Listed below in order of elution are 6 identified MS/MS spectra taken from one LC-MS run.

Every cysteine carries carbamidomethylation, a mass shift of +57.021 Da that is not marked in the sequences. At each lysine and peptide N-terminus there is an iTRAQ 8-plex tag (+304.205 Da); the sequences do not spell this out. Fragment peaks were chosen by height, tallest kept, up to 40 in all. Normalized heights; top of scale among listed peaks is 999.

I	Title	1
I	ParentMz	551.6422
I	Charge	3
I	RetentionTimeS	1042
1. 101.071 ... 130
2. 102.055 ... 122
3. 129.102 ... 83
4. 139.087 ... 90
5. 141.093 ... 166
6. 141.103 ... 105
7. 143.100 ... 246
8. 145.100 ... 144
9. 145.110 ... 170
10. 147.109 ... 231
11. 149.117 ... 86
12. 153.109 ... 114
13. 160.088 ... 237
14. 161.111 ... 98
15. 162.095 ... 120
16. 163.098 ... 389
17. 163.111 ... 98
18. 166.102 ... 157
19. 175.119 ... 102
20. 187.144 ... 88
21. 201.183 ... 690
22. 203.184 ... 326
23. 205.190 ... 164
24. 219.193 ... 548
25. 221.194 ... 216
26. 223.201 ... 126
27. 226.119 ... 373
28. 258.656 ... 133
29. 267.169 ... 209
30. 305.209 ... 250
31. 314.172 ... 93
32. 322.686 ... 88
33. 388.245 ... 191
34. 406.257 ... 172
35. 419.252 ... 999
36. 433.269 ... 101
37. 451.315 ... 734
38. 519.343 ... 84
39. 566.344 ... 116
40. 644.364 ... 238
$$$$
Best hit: NPQLAEEDK picked at isotope +1
Posterior probability: 98%
Alternatives: none found
Modified residues: only the fixed ones | Chemical formula: C57[13C]14H118N18[15N]2O24 | Intensity explained: 28% | Cleavages seen: 4 of 8 | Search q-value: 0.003 | Protein: Circadian clock oscillator protein KaiB (kaiB, B0JLH2) | Taxon: Microcystis aeruginosa
Peak identities: imm(Q) at 101.07, imm(E) at 102.06, int LAE at 314.17, b1 at 419.25, y1 at 451.32, y2 at 566.34, b3 at 644.36

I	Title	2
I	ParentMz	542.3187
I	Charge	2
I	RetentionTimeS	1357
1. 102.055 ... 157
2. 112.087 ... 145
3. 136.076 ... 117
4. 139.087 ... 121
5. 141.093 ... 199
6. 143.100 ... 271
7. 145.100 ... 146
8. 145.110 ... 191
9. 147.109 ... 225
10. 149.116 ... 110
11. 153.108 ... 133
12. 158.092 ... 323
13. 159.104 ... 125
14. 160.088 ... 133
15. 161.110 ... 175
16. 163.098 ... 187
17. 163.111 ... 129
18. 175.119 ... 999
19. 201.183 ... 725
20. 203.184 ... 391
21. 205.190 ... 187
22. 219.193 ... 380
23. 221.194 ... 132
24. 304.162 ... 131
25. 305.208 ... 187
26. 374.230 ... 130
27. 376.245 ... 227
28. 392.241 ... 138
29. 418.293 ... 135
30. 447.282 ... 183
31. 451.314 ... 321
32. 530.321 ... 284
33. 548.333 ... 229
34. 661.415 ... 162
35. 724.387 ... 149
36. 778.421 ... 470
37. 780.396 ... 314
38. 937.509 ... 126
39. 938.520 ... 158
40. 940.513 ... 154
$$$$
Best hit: SFANALR picked at isotope +1
Posterior probability: 95%
Alternatives: none found
Modified residues: only the fixed ones | Chemical formula: C41[13C]7H79N14[15N]O13 | Intensity explained: 19% | Cleavages seen: 3 of 6 | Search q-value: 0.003 | Protein: Twitching motility protein (pilT, B0JN68) | Taxon: Microcystis aeruginosa
Peak identities: imm(R-NH3) at 112.09, y1-NH3 at 158.09, y1 at 175.12, b1 at 392.24, b4 at 724.39

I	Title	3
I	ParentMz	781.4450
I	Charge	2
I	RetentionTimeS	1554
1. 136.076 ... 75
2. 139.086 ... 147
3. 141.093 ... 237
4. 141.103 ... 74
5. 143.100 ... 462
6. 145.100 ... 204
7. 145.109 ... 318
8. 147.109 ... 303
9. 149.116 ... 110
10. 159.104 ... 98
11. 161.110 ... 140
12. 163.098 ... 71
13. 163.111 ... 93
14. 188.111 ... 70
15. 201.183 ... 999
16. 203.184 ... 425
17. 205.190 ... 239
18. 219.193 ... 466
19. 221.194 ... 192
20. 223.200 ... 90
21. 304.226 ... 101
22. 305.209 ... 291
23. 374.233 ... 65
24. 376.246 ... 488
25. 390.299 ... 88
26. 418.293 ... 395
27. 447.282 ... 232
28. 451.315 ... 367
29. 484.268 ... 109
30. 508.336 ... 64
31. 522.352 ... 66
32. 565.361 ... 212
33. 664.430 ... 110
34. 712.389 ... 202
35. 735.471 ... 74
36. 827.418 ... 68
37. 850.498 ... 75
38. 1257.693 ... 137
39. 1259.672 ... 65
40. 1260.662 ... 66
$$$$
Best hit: LFVAN(deam)CTK
Posterior probability: 99%
Alternatives: none found
Modified residues: deamidation on N5 | Chemical formula: C56[13C]14H116N16[15N]2O19S | Mass error: -2.6 ppm | Intensity explained: 23% | Cleavages seen: 6 of 7 | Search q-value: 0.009 | Protein: Photosystem II extrinsic protein V (psbV, B0JSW0) | Taxon: Microcystis aeruginosa
Peak identities: cleaved tag at 305.21, a1 at 390.30, b1 at 418.29, y1 at 451.32, b2 at 565.36, b3 at 664.43, y3 at 712.39, b4 at 735.47, y4 at 827.42, b5 at 850.50

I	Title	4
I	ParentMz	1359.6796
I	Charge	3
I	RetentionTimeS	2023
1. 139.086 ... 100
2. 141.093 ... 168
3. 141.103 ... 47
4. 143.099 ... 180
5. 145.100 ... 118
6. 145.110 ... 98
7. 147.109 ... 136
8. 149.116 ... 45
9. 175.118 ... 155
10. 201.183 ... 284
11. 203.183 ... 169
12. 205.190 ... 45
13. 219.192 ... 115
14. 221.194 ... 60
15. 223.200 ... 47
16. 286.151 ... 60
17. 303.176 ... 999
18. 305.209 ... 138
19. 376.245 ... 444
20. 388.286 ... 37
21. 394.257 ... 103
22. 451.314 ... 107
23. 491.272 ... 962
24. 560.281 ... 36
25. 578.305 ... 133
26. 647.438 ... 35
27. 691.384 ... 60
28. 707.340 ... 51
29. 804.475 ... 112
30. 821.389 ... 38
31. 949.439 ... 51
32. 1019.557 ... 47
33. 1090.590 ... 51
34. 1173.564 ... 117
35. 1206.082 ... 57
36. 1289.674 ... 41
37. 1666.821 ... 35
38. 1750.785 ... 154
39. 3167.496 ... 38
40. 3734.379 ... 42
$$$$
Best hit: AN(deam)SLISGAAQAVYNKYPYTTQM(ox)QGANFAADQR picked at isotope +2
Posterior probability: 90%
Alternatives: none found
Modified residues: deamidation on N2 and oxidation on M22 | Chemical formula: C164[13C]14H276N48[15N]2O57S | Intensity explained: 60% | Cleavages seen: 14 of 31 | Protein: Phycocyanin alpha subunit (cpcA1, B0JHB6) | Taxon: Microcystis aeruginosa
Peak identities: y1 at 175.12, y2-NH3 at 286.15, y2 at 303.18, cleaved tag at 305.21, b1 at 376.25, b2 at 491.27, y5 at 560.28, b3 at 578.31, b4 at 691.38, y6 at 707.34, b5 at 804.48, y7 at 821.39, y9 at 949.44, b8 at 1019.56, b9 at 1090.59, b11 at 1289.67, y26-NH3 at 3167.50

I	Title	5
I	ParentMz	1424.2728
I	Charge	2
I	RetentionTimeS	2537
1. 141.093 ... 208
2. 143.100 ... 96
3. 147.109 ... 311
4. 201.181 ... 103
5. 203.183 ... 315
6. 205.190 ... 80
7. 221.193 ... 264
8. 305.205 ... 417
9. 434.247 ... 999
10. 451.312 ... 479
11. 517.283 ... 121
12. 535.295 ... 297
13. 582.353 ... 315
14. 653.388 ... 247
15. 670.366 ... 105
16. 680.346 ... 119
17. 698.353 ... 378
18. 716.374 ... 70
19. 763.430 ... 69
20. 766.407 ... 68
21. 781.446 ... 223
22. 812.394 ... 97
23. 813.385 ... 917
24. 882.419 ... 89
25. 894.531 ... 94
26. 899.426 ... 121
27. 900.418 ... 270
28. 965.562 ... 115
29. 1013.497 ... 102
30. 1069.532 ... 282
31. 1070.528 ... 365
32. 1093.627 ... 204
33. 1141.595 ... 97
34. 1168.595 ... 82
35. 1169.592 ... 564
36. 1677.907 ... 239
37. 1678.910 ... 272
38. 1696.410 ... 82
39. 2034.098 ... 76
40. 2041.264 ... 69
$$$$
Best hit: ETYN(deam)SLGVPISSTVQAIQAMK picked at isotope +1
Posterior probability: 90%
Alternatives: none found
Modified residues: deamidation on N4 | Chemical formula: C111[13C]14H208N30[15N]2O40S | Intensity explained: 71% | Cleavages seen: 15 of 20 | Protein: Allophycocyanin beta subunit (apcB, B0JRU8) | Taxon: Microcystis aeruginosa
Peak identities: b1 at 434.25, y1 at 451.31, b2-H2O at 517.28, b2 at 535.30, y2 at 582.35, y3 at 653.39, a3 at 670.37, b3-H2O at 680.35, b3 at 698.35, y4-H2O at 763.43, y4 at 781.45, b4 at 813.39, b5-H2O at 882.42, y5 at 894.53, b5 at 900.42, y6 at 965.56, b6 at 1013.50, b7 at 1070.53, y7 at 1093.63, a8 at 1141.60, b8 at 1169.59, y13 at 1677.91, y13 13C at 1678.91

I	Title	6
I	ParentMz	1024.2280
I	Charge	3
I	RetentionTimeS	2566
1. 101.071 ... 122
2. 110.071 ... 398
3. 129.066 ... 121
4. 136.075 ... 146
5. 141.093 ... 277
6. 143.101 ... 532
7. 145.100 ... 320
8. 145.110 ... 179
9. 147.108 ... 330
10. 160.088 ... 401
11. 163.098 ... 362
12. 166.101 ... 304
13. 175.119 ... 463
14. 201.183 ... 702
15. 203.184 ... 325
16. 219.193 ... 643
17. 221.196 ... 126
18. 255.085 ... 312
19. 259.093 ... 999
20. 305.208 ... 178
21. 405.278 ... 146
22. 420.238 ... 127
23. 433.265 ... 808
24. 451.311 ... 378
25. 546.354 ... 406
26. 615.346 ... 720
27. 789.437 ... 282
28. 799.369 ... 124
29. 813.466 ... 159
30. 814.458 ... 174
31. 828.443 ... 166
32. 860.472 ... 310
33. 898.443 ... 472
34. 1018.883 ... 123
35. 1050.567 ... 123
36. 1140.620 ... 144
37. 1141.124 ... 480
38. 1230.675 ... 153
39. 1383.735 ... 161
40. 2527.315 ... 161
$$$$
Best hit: QLQDAPTILELPTDYPRPPIPSFR picked at isotope +2
Posterior probability: 90%
Alternatives: none found
Modified residues: only the fixed ones | Chemical formula: C134[13C]7H222N35[15N]O40 | Intensity explained: 34% | Cleavages seen: 8 of 23 | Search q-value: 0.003 | Protein: McnE protein (mcnE, B0JJW8) | Taxon: Microcystis aeruginosa
Peak identities: imm(Q) at 101.07, imm(Y) at 136.08, y1 at 175.12, a1 at 405.28, b1 at 433.27, b2 at 546.35, y10++ at 615.35, b4 at 789.44, y7 at 813.47, y14++ at 828.44, b5 at 860.47, y20++ at 1140.62, y20++ 13C at 1141.12

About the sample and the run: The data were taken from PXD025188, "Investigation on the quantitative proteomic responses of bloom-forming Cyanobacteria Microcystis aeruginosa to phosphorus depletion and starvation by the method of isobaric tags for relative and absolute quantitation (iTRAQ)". Organism: Microcystis aeruginosa. Sample conditions: strain: FACHB-905; material: cells; medium: BG-11 with varied phosphorus; time: 7 days; mixed conditions: phosphorus 5.4 mg/L (2 replicates), 0.054 mg/L (3 replicates), 0 mg/L (3 replicates); fraction: SCX fraction 7. Enzyme: trypsin. Acquisition: HCD on Q Exactive HF.